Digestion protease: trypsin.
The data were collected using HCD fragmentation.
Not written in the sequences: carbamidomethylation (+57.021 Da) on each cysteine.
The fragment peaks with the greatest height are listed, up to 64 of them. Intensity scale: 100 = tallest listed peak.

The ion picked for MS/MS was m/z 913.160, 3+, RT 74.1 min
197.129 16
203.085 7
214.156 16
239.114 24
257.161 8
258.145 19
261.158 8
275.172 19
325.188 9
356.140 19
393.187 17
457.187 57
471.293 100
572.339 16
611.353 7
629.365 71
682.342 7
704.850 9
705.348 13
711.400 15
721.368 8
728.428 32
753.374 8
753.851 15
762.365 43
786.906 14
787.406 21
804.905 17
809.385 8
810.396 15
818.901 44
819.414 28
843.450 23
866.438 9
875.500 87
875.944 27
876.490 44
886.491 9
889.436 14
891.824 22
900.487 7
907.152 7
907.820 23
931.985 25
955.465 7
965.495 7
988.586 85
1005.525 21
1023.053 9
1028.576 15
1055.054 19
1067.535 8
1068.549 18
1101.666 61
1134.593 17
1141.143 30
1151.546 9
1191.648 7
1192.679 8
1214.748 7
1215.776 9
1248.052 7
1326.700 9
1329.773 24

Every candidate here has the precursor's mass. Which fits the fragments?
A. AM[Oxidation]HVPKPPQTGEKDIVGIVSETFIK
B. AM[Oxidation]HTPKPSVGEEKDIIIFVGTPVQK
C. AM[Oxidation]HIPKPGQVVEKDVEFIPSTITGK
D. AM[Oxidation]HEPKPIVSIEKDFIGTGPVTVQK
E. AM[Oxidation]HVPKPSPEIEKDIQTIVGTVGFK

B - AM[Oxidation]HTPKPSVGEEKDIIIFVGTPVQK. Matching the b and y ions to the spectrum gives 2 for A, 24 for B, 2 for C, 6 for D and 2 for E.

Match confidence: 99%
Annotated peaks: PV internal = 197.129, HT internal = 239.114, y2-H2O = 257.161, y2-NH3 = 258.145, IF internal = 261.158, y2 = 275.172, PVQ internal = 325.188, b3 = 356.140, b4-CH4SO = 393.187, b4 = 457.187, y4 = 471.293, y5 = 572.339, y6-H2O = 611.353, y6 = 629.365, b6 = 682.342, b13²⁺ = 704.850, b13²⁺ 13C = 705.348, y7-NH3 = 711.400, y7 = 728.428, b14-NH3²⁺ = 753.851, b14²⁺ = 762.365, b15-NH3²⁺ = 810.396, b15²⁺ = 818.901, b16-H2O²⁺ = 866.438, y8 = 875.500, p-CH4SO³⁺ = 891.824, p-H2O³⁺ = 907.152, b17²⁺ = 931.985, b9 = 965.495, y9 = 988.586, b18²⁺ = 1005.525, y19²⁺ = 1028.576, b19²⁺ = 1055.054, y10 = 1101.666, y21²⁺ = 1141.143, b11 = 1151.546, y22²⁺ = 1191.648, y11 = 1214.748, y12 = 1329.773